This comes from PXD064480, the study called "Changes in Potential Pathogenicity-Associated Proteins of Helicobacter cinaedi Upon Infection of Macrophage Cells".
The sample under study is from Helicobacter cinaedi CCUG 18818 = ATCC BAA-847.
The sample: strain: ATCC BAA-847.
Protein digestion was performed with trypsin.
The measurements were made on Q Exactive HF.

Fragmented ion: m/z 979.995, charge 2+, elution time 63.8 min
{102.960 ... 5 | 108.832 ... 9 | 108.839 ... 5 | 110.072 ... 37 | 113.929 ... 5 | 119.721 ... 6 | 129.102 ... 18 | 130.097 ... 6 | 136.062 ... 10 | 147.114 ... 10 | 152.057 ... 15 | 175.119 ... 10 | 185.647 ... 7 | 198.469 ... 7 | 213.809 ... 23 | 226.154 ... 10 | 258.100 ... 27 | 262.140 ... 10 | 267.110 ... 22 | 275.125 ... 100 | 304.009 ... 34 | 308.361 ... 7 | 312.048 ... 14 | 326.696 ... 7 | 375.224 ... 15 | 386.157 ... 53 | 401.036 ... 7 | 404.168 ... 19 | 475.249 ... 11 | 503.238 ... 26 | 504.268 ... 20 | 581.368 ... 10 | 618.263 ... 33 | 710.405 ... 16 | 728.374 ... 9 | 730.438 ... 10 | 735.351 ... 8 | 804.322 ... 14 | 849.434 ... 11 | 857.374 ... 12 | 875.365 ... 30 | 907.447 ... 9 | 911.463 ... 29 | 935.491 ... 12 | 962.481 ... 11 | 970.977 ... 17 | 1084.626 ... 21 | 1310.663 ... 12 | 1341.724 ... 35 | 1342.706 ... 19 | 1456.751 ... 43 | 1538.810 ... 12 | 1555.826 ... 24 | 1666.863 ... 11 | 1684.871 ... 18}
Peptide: HHEVN[Deamidated]GEAPKELLELDK (0.99)
Modified residues: deamidation on N5 | Elemental formula: C85H135N23O30 | Calculated mass: 1957.9745 Da | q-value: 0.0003 | Precursor neutral mass: 1957.975 Da | Residues whose order the peaks leave open: G6-E7, P9-E11
Marked peaks: 110.072 (imm. H); 129.102 (y1-H2O); 147.114 (y1); 226.154 (internal-PK); 262.140 (y2); 267.110 (internal-HE); 275.125 (b2); 375.224 (y3); 386.157 (b3-H2O); 404.168 (b3); 503.238 (b4); 504.268 (y4); 581.368 (internal-PKELL); 618.263 (b5); 710.405 (internal-PKELLE); 728.374 (b13++); 730.438 (y6); 804.322 (b7); 849.434 (b15++); 875.365 (b8); 911.463 (y16++); 970.977 (prec-H2O++); 1084.626 (y9); 1341.724 (y12); 1456.751 (y13); 1538.810 (y14-NH3); 1555.826 (y14); 1666.863 (y15-H2O); 1684.871 (y15)